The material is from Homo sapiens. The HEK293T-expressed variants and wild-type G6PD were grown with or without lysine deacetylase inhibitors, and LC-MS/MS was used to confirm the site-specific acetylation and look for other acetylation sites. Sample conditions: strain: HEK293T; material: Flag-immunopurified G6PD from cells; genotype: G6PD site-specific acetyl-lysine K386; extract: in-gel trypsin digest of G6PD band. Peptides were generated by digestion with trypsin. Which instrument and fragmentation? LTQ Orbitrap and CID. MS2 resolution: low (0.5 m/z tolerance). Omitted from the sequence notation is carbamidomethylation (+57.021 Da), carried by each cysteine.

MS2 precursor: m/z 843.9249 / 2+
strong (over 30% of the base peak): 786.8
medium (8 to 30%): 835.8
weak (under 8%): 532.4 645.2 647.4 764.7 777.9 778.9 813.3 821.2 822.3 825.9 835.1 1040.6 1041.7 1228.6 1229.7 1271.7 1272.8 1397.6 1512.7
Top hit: not identified
Precursor neutral mass: 1685.835 Da